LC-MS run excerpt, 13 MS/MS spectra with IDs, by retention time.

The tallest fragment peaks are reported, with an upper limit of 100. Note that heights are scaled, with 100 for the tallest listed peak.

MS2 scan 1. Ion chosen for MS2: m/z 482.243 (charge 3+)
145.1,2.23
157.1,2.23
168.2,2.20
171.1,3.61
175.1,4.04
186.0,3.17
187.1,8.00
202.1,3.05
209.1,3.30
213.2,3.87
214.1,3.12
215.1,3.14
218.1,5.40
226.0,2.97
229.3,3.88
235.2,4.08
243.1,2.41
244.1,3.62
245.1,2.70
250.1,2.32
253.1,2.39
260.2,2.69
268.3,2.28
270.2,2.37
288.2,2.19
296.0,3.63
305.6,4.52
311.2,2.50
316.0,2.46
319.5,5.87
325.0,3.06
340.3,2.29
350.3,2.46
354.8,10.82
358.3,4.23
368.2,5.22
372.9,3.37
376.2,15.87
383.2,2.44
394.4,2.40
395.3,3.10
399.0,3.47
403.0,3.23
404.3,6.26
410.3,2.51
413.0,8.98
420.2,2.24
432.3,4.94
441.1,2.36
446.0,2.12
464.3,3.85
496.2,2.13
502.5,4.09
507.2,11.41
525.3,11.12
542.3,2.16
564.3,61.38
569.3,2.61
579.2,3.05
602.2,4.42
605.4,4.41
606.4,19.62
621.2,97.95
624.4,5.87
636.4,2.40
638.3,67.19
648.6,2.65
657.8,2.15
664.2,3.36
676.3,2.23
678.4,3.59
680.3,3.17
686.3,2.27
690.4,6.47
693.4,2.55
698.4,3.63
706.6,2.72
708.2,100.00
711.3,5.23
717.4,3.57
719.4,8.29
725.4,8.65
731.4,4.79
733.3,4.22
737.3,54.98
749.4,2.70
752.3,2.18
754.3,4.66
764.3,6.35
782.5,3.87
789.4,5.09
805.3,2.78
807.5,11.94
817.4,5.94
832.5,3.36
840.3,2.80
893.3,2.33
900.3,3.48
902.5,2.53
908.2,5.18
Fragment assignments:
218.1,y2+
376.2,y4+
507.2,y5+
564.3,y6+
621.2,y7+
708.2,y8+
354.8,y8++
807.5,y9+
638.3,b7+
737.3,b8+
413.0,b9++
Match: MGHAGAIVSGGMGTAK (confidence 99%)
Share of listed intensity explained: 57%
Bonds covered: 7 of 15
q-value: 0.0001

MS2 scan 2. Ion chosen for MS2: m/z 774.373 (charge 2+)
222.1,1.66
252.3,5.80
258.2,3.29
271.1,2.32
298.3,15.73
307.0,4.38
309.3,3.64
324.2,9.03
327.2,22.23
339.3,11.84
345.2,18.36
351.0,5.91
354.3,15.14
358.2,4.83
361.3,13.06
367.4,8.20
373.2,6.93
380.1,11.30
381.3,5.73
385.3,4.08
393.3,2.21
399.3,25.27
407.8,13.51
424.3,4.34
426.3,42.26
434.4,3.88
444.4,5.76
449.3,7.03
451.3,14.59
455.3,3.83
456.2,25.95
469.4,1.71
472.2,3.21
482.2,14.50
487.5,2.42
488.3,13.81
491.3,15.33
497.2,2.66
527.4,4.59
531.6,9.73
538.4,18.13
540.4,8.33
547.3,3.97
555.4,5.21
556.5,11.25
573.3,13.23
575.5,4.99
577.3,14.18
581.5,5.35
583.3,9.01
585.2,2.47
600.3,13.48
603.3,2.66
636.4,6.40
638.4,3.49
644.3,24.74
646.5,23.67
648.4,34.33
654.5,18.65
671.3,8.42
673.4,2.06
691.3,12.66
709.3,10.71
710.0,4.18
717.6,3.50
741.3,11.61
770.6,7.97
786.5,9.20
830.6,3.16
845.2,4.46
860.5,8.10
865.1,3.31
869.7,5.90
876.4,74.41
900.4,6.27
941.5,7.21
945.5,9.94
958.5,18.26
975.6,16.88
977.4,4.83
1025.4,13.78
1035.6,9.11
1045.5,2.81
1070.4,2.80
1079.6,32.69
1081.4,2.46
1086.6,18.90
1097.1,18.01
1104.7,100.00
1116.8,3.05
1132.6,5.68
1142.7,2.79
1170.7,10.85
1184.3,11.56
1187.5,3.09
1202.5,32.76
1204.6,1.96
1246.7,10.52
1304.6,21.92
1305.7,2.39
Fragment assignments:
361.3,y3+
547.3,y5+
648.4,y6+
876.4,y8+
975.6,y9+
488.3,y9++
1104.7,y10+
1304.6,y12+
345.2,b4+
444.4,b5+
573.3,b6+
786.5,b8+
900.4,b9+
1116.8,b11+
1187.5,b12+
958.5,y9-NH3+
1086.6,y10-H2O+
327.2,b4-H2O+
426.3,b5-H2O+
555.4,b6-H2O+
654.5,b7-H2O+
1170.7,b12-NH3+
1305.7,y12+ M+1
Match: SGVTVEVNNTDAEGR (confidence 99%)
Share of listed intensity explained: 41%
Bonds covered: 10 of 14
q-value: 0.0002

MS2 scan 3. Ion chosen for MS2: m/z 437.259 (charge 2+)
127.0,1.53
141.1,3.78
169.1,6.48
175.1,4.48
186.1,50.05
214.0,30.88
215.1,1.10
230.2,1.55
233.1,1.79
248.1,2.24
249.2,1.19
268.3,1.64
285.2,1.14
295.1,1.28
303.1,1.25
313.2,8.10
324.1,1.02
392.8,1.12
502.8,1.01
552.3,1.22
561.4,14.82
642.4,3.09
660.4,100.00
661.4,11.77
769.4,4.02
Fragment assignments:
248.1,y2+
561.4,y5+
660.4,y6+
214.0,b2+
313.2,b3+
642.4,y6-H2O+
295.1,b3-H2O+
186.1,a2+
285.2,a3+
661.4,y6+ M+1
Match: NVVEALTK (confidence 90%)
Share of listed intensity explained: 87%
Bonds covered: 3 of 7
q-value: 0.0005
Organism: Leishmania donovani

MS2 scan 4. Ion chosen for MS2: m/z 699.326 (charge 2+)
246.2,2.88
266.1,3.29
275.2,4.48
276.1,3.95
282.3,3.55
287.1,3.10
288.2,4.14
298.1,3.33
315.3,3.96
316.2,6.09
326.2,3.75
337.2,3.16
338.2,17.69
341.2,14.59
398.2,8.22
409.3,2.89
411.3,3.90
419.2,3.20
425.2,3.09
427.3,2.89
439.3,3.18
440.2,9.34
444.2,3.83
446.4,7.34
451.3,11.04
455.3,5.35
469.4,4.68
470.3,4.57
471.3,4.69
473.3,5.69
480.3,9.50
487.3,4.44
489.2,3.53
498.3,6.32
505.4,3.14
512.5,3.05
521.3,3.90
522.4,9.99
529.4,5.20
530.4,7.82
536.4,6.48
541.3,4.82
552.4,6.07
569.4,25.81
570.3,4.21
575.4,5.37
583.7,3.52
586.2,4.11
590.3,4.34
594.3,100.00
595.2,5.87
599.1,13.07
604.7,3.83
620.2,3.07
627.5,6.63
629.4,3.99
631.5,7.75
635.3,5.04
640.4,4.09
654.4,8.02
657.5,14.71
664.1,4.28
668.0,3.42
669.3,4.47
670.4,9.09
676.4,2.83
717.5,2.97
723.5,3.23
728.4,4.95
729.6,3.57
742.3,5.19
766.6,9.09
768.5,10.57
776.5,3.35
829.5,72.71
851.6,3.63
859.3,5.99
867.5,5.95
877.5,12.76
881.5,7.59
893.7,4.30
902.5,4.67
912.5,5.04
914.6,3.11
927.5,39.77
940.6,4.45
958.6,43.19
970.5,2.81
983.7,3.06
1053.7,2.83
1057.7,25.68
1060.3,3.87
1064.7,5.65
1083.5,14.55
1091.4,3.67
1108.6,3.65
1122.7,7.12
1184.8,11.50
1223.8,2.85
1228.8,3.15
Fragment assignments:
338.2,y2+
451.3,y3+
522.4,y4+
927.5,y7+
1083.5,y9+
315.3,b3+
471.3,b5+
505.4,y4-NH3+
635.3,y5-H2O+
298.1,b3-NH3+
859.3,b8-NH3+
287.1,a3+
Match: GEQGVC(+57.02)NMAIYR (confidence 90%)
Share of listed intensity explained: 15%
Bonds covered: 5 of 11
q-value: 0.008

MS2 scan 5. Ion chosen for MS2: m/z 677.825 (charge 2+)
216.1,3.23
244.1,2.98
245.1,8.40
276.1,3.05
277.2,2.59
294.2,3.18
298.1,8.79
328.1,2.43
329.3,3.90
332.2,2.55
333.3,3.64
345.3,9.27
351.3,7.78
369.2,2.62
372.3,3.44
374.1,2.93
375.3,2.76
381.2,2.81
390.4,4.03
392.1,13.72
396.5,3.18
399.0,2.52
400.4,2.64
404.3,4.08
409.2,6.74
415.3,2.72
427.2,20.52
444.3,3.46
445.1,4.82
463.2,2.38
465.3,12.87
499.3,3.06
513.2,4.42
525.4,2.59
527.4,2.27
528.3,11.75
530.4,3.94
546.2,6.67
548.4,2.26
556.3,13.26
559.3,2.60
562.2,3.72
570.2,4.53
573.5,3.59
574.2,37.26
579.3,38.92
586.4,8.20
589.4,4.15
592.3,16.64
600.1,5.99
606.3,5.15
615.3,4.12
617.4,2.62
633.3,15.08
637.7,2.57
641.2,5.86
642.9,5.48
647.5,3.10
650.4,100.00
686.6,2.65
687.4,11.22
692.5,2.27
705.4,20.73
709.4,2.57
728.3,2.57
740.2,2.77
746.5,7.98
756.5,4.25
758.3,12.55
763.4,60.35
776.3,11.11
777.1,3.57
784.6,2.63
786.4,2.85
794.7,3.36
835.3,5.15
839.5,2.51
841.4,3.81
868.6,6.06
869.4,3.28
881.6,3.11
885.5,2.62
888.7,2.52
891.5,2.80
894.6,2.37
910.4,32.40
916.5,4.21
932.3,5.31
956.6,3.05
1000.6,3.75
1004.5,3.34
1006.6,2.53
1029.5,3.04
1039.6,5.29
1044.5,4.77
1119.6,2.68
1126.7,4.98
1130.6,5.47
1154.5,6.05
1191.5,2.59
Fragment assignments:
294.2,y2+
351.3,y3+
465.3,y4+
579.3,y5+
650.4,y6+
763.4,y7+
910.4,y8+
1039.6,y9+
1154.5,y10+
445.1,b4+
592.3,b5+
705.4,b6+
776.3,b7+
1004.5,b9+
333.3,y3-H2O+
633.3,y6-NH3+
298.1,b3-H2O+
427.2,b4-H2O+
574.2,b5-H2O+
687.4,b6-H2O+
758.3,b7-H2O+
1044.5,b10-NH3+
1191.5,b11-NH3+
Match: EADEFIANNGFK (confidence 99%)
Share of listed intensity explained: 58%
Bonds covered: 9 of 11
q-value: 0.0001
Organism: Leishmania donovani

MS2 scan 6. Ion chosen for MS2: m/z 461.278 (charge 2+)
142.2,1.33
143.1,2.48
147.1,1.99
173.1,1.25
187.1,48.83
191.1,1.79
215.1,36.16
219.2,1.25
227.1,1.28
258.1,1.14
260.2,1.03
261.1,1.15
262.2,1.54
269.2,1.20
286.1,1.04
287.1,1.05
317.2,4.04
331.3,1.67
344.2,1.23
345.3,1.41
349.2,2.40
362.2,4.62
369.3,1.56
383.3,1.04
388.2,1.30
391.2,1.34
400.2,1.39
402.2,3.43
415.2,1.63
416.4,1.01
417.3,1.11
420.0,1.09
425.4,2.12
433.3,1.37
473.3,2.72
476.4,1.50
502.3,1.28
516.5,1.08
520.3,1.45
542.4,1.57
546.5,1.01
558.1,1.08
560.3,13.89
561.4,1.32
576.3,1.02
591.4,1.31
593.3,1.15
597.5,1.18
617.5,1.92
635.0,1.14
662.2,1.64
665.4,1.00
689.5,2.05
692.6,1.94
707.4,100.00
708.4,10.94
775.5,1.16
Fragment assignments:
402.2,y4+
473.3,y5+
560.3,y6+
707.4,y7+
215.1,b2+
362.2,b3+
689.5,y7-H2O+
187.1,a2+
561.4,y6+ M+1
708.4,y7+ M+1
Match: TLFSAAALK (confidence 99%)
Share of listed intensity explained: 77%
Bonds covered: 4 of 8
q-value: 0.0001

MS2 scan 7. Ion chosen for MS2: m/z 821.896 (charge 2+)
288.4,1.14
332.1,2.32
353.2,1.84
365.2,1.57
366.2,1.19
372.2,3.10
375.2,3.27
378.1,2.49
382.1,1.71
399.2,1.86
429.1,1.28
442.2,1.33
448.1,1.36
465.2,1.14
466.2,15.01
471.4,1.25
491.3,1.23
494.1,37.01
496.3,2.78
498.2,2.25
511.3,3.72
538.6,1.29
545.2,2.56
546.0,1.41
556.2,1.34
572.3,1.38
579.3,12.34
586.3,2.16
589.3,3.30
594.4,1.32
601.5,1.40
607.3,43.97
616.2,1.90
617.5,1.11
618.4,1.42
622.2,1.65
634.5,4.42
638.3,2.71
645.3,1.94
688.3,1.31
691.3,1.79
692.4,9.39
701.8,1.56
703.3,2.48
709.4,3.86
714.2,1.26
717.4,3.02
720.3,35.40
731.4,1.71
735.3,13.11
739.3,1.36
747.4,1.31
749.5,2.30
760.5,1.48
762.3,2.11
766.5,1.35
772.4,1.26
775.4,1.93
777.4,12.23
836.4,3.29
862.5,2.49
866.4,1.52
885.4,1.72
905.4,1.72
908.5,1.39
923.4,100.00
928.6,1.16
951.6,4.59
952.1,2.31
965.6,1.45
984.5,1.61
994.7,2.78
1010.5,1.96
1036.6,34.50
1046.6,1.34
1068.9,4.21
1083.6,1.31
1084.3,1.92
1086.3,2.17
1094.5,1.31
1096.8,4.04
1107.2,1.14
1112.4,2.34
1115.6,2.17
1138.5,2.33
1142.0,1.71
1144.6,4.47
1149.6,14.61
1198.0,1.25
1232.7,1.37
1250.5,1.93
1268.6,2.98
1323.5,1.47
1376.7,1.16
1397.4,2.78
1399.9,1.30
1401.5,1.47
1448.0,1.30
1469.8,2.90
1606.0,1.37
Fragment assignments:
375.2,y3+
634.5,y6+
735.3,y7+
923.4,y9+
1036.6,y10+
1149.6,y11+
494.1,b5+
607.3,b6+
720.3,b7+
777.4,b8+
717.4,y7-H2O+
589.3,b6-H2O+
703.3,b7-NH3+
466.2,a5+
579.3,a6+
692.4,a7+
Match: (-17.03)-QMGGHLIGMTSATEAR (confidence 99%)
Share of listed intensity explained: 68%
Bonds covered: 7 of 15
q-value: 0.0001

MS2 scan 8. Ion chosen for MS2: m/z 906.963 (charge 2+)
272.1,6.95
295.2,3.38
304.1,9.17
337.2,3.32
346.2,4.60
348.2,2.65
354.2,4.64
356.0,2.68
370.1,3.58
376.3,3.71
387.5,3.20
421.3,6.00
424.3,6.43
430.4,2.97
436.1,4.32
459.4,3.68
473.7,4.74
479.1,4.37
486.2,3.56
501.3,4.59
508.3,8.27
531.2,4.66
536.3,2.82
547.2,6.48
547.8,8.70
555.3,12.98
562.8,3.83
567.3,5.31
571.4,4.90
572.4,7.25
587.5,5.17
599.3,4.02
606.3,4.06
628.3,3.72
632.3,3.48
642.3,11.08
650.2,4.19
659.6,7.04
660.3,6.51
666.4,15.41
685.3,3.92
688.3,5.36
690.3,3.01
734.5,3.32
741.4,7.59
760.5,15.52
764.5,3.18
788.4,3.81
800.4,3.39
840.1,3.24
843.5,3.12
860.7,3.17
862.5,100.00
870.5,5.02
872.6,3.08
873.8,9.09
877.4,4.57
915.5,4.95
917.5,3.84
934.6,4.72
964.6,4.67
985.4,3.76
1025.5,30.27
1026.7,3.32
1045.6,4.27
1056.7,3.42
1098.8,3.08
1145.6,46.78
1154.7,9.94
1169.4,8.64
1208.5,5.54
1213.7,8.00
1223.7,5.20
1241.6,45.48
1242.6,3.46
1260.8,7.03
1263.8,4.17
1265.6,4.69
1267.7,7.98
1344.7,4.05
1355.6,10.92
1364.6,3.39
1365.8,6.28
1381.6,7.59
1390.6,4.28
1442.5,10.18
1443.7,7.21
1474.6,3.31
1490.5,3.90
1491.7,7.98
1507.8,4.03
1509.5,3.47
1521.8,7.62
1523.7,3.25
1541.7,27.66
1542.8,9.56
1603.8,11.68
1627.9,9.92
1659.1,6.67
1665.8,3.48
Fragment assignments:
272.1,y2+
508.3,y4+
666.4,y6+
862.5,y8+
1025.5,y9+
1154.7,y10+
1241.6,y11+
1627.9,y14+
346.2,b3+
572.4,b5+
788.4,b7+
1442.5,b13+
1541.7,b14+
354.2,y3-NH3+
1223.7,y11-H2O+
555.3,b5-NH3+
642.3,b6-NH3+
1523.7,b14-H2O+
760.5,a7+
1242.6,y11+ M+1
1443.7,b13+ M+1
1542.8,b14+ M+1
Match: NAC(+57.02)LLSEYPVSAHVPR (confidence 99%)
Share of listed intensity explained: 45%
Bonds covered: 10 of 15
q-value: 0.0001

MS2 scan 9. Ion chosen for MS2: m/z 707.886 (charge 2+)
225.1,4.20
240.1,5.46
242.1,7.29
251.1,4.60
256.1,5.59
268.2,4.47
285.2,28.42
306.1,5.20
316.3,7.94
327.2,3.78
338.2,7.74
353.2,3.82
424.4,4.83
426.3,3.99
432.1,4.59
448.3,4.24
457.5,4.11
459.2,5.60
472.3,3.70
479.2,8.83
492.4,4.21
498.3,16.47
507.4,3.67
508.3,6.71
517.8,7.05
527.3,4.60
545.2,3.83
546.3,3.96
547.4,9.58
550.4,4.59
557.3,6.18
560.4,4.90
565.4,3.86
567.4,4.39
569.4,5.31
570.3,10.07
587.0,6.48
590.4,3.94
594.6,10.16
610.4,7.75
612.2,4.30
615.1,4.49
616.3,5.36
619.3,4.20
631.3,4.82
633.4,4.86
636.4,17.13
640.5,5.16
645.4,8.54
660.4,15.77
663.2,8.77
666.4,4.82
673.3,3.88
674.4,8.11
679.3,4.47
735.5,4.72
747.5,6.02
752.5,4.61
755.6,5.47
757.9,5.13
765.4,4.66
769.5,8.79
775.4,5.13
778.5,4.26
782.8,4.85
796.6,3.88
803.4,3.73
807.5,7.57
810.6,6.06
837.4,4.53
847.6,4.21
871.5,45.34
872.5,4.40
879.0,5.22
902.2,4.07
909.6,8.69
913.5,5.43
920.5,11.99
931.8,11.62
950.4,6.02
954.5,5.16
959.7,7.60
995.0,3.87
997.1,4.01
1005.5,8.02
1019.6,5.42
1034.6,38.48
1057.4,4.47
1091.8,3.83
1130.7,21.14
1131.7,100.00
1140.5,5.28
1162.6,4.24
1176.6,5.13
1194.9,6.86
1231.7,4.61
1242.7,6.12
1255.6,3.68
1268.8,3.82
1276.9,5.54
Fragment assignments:
472.3,y4+
569.4,y5+
640.5,y6+
755.6,y7+
1130.7,y10+
285.2,b3+
660.4,b6+
775.4,b7+
1268.8,b12+
268.2,b3-NH3+
479.2,b5-H2O+
Match: GQVPDYDAPVILK (confidence 90%)
Share of listed intensity explained: 13%
Bonds covered: 6 of 12
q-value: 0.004
Organism: Leishmania donovani

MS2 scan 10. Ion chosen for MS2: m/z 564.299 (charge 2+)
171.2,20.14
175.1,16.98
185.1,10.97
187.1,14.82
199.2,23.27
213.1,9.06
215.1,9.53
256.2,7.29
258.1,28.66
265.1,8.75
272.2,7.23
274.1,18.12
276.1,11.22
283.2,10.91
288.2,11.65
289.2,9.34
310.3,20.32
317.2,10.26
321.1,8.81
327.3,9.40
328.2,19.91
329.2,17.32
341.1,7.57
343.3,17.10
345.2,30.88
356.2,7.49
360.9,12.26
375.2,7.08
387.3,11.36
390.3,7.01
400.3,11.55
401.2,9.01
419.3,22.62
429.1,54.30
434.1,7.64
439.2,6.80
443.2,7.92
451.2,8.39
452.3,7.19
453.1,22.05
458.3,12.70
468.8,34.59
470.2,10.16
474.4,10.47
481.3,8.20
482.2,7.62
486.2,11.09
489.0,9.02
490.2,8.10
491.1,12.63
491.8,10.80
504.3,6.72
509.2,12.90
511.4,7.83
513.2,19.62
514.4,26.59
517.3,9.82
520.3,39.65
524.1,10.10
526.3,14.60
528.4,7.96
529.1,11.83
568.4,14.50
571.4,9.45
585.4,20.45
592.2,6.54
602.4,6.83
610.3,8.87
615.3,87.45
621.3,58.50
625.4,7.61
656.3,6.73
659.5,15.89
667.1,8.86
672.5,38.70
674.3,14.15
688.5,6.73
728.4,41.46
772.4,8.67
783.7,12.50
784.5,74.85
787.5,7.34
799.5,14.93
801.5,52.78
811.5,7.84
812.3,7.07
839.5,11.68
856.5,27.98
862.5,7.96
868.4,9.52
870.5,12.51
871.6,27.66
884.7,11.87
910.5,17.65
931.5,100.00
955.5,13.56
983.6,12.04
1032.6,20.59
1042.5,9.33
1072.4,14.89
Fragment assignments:
175.1,y1+
288.2,y2+
615.3,y5+
728.4,y6+
799.5,y7+
870.5,y8+
258.1,b2+
400.3,b4+
513.2,b5+
610.3,b6+
Match: WAAALPDDLR (confidence 90%)
Share of listed intensity explained: 15%
Bonds covered: 7 of 9
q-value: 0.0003
Organism: Leishmania donovani

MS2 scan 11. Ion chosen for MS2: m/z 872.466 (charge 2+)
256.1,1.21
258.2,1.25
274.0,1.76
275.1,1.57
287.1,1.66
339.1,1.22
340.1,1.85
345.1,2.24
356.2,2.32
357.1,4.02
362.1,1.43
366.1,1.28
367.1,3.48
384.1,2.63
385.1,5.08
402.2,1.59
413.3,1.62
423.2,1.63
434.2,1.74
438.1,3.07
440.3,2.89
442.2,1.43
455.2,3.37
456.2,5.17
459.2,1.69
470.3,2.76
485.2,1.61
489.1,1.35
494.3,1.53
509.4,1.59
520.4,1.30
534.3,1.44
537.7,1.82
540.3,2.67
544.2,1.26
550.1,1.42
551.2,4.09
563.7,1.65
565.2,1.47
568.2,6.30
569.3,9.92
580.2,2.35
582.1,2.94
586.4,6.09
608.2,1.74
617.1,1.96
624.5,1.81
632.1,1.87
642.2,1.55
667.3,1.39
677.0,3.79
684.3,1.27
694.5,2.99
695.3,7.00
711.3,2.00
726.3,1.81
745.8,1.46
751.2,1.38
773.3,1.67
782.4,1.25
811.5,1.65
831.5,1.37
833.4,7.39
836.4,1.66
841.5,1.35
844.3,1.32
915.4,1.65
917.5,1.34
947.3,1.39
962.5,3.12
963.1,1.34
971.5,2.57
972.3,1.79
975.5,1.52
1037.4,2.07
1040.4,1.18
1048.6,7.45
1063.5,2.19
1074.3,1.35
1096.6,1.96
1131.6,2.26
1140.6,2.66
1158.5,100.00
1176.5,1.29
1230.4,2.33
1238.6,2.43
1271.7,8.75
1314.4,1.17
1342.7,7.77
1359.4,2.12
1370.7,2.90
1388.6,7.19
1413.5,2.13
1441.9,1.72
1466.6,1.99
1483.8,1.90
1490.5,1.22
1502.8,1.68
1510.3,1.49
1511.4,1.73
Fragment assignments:
345.1,y3+
833.4,y7+
962.5,y8+
1158.5,y10+
1271.7,y11+
1342.7,y12+
586.4,b6+
1140.6,y10-H2O+
384.1,b4-H2O+
385.1,b4-NH3+
455.2,b5-H2O+
456.2,b5-NH3+
568.2,b6-H2O+
569.3,b6-NH3+
Match: QSSVALPVEPVEYTPK (confidence 90%)
Share of listed intensity explained: 49%
Bonds covered: 6 of 15
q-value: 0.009

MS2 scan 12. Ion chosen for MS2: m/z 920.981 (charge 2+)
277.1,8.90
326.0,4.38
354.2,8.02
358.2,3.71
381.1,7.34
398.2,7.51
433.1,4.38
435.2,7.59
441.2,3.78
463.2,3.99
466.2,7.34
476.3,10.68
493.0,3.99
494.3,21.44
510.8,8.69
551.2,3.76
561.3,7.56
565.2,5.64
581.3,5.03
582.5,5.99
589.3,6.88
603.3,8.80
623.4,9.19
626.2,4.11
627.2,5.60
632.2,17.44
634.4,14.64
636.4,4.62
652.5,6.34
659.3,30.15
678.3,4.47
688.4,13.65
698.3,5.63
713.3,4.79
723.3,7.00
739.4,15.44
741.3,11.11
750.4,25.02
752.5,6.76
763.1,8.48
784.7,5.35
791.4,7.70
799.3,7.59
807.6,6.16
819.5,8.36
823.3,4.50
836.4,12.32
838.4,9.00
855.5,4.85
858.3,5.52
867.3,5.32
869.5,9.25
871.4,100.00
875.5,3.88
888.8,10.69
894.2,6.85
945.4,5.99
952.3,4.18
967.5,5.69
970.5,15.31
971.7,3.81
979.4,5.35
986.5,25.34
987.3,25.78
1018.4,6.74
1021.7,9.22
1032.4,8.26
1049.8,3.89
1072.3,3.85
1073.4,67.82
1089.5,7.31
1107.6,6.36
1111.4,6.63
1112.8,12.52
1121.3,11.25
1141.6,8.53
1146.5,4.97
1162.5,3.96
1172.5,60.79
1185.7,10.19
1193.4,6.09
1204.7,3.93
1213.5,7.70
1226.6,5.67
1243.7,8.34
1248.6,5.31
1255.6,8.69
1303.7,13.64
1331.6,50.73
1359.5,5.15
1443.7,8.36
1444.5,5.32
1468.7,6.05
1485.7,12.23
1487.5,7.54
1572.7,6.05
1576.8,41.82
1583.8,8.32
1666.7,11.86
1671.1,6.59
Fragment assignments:
659.3,y6+
871.4,y8+
986.5,y9+
1073.4,y10+
1172.5,y11+
1243.7,y12+
1443.7,y14+
398.2,b4+
855.5,b9+
970.5,b10+
1666.7,b17+
1226.6,y12-NH3+
819.5,y16-H2O++
381.1,b4-NH3+
494.3,b5-NH3+
581.3,b6-NH3+
750.4,b8-H2O+
838.4,b9-NH3+
971.7,b10+ M+1
Match: QGLVISAVSDPDAGENLR (confidence 90%)
Share of listed intensity explained: 38%
Bonds covered: 8 of 17
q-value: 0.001

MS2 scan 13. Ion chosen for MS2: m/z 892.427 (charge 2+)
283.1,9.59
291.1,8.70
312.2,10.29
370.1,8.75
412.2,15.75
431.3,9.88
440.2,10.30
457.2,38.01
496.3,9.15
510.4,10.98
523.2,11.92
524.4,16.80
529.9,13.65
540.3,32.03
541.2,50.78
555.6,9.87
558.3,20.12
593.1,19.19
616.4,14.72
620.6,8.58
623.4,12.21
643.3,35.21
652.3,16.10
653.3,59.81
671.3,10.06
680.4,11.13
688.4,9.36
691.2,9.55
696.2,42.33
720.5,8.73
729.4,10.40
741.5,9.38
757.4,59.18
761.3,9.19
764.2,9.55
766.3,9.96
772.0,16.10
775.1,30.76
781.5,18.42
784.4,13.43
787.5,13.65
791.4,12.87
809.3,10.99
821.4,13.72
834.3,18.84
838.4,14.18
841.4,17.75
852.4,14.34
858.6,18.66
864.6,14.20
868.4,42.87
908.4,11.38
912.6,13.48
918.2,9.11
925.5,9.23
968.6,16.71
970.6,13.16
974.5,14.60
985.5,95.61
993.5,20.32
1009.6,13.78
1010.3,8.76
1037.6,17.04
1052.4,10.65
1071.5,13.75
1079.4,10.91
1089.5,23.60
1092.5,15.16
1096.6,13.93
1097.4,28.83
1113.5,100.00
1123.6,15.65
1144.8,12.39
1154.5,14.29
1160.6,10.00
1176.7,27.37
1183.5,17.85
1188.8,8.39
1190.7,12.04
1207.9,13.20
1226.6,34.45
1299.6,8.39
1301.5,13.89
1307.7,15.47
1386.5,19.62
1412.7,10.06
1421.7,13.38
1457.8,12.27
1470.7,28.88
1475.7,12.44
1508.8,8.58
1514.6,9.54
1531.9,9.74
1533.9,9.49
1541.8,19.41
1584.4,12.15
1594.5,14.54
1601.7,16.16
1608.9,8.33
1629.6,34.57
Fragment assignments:
457.2,y3+
643.3,y5+
757.4,y6+
985.5,y8+
1113.5,y9+
1226.6,y10+
558.3,b4+
671.3,b5+
412.2,b3-NH3+
540.3,b4-H2O+
541.2,b4-NH3+
653.3,b5-H2O+
Match: QWNELQVENGEFYK (confidence 90%)
Share of listed intensity explained: 30%
Bonds covered: 6 of 13
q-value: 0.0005

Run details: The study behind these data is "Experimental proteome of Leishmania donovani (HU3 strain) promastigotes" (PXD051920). The specimen is from Leishmania donovani. Mid-log promastigotes lysed in SDS/urea buffer; S-Trap trypsin digestion or short-run SDS-PAGE in-gel digestion with trypsin or chymotrypsin; C18 desalting; nanoLC (180 min gradient, C18) on LTQ-Orbitrap Velos Pro, top-20 DDA with dynamic exclusion. Sample conditions: strain: HU3; material: promastigote cells; time: mid-logarithmic growth phase; medium: RPMI with 10% fetal bovine serum and hemin. The proteins underwent trypsin digestion. The data come from LTQ Orbitrap Velos. Fragment tolerance: 0.5 m/z.